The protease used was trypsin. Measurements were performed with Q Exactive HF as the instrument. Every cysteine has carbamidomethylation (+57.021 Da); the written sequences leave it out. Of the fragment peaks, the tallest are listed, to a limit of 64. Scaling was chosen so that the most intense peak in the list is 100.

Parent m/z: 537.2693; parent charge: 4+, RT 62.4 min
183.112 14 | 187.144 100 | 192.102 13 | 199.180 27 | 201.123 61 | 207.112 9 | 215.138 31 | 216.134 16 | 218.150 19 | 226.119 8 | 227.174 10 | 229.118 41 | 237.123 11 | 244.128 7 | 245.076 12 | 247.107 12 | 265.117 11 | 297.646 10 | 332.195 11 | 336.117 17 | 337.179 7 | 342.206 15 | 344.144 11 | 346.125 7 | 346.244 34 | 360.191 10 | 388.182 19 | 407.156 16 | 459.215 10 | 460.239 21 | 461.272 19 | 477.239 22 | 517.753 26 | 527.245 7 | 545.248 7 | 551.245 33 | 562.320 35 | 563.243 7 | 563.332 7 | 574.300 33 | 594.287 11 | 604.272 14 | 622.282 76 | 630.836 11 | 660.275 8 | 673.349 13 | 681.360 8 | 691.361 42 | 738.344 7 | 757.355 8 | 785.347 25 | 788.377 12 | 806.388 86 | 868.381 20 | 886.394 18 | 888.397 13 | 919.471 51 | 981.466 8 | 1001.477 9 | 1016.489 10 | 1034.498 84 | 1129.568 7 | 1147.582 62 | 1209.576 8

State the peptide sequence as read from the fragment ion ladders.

The neutral mass is 2145.048 Da for the 4+ precursor at m/z 537.2693.

Reading the y ions from the C-terminus, with water plus a proton (19.018) as the start:
y2 218.150: +199.132 = a gap, perhaps A + K
y3 346.244: +128.094 = K
y4 461.272: +115.028 = D
y5 562.320: +101.048 = T
y6 691.361: +129.041 = E
y7 806.388: +115.027 = D
y8 919.471: +113.083 = L/I
y9 1034.498: +115.027 = D
y10 1147.582: +113.084 = L/I
MH+ exceeds the last y ion by 998.47, corresponding to a stretch that the mass alone does not identify

b series read N-terminus first; origin at a proton (1.007):
b2 216.134: +215.127 = a gap, perhaps K + S
b4 388.182: +172.048 = a gap, perhaps D + G
b5 551.245: +163.063 = Y
b6 622.282: +71.037 = A
b7 785.347: +163.065 = Y
b8 886.394: +101.047 = T

The complement of y 1147.582 lies 113.09 from b 886.394: L/I

The steps fix [gap 215.127][gap 172.048]YAYTLLDLDETDK[gap 199.132], where a mass stands for residues that they leave open. Any L could be I.

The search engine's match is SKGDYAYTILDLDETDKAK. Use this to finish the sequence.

SK accounts for the 215.127 gap (calc. 215.127).
GD accounts for the 172.048 gap (calc. 172.048).
AK accounts for the 199.132 gap (calc. 199.132).
Total: 2145.048 Da calculated, 2145.048 Da from the precursor.

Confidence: very high
Ions assigned: 187.144 internal-TI-CO, 199.180 internal-IL-CO, 201.123 y2-NH3, 215.138 internal-TI, 216.134 b2, 218.150 y2, 227.174 internal-IL, 229.118 internal-LD, 237.123 internal-YT-CO, 244.128 internal-DK, 245.076 internal-DE, 247.107 internal-YT-H2O, 265.117 internal-YT, 336.117 internal-GDY, 337.179 y6-H2O^2, 344.144 internal-DLD, 346.125 internal-DET, 346.244 y3, 388.182 b4, 407.156 internal-GDYA, 460.239 y8^2, 461.272 y4, 517.753 y9^2, 551.245 b5, 562.320 y5, 574.300 y10^2, 594.287 a6, 604.272 b6-H2O, 622.282 b6, 630.836 y11^2, 673.349 y6-H2O, 681.360 y12^2, 691.361 y6, 757.355 a7, 785.347 b7, 788.377 y7-H2O, 806.388 y7, 868.381 b8-H2O, 886.394 b8, 919.471 y8, 981.466 b9-H2O, 1016.489 y9-H2O, 1034.498 y9, 1129.568 y10-H2O, 1147.582 y10, 1209.576 b11-H2O